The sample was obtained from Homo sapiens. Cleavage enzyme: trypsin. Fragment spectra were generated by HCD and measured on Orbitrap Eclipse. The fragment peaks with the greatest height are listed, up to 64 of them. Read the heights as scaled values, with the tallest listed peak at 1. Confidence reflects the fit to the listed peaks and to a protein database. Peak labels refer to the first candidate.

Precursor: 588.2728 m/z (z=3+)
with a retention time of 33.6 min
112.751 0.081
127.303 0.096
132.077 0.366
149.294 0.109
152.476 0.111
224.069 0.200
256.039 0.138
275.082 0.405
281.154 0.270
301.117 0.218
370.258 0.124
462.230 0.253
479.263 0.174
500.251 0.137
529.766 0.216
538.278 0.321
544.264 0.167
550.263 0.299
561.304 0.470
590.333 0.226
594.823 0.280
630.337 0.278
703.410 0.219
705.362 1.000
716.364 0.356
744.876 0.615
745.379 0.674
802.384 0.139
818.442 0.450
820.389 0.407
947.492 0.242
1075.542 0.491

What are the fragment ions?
[(462.23, "y4"), (590.33, "y5"), (703.41, "y6"), (818.44, "y7"), (947.49, "y8"), (1075.54, "y9"), (538.28, "y9²⁺"), (594.82, "y10²⁺"), (630.34, "y11²⁺"), (716.36, "y13²⁺"), (744.88, "y14²⁺"), (550.26, "y15³⁺"), (275.08, "b2"), (529.77, "y9-NH3²⁺"), (301.12, "internal GGDA"), (745.38, "y14²⁺ iso1")]

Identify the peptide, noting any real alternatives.
NC[+57.0215]GGDAIQEDLKSAER - 0.99